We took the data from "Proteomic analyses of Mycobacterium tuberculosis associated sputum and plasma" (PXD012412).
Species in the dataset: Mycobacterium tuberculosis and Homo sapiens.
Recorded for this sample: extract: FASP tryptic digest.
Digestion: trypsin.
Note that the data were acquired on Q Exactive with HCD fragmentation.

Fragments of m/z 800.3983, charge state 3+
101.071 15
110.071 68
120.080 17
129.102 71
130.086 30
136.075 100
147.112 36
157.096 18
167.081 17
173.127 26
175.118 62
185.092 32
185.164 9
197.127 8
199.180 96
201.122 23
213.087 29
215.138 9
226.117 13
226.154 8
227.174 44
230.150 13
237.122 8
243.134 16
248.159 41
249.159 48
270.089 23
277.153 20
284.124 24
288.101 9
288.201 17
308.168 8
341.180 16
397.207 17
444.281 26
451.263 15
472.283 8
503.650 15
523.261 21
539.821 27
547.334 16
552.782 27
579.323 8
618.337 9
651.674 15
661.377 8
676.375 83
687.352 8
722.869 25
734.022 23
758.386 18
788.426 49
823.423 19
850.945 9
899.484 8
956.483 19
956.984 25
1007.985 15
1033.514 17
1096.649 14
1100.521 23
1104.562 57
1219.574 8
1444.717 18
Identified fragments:
  147.112 y1 +K
  547.334 y4 +PFR
  661.377 y5 +N
  1104.562 y9
  552.782 y9^2
  1219.574 y10 +D
  1444.717 y12 +PK
  722.869 y12^2
  758.386 y13^2 +A
  956.483 y17^2
  1007.985 y18^2 +C
  201.122 b2 +LS
  129.102 y1-H2O
  130.086 y1-NH3
  173.127 a2
  270.089 internal PSC-H2O
  284.124 internal PDA
  288.101 internal PSC
  341.180 internal PKD
  397.207 internal PDAL
  120.080 immonium F
  956.984 y17^2+i
Peptide call: LSPSCPDALAPKDPC[Propionamide]TANPFRK
Confidence in the match: 35%
Lower-ranked matches: none of these (65%)
Observed mass: 2398.173 Da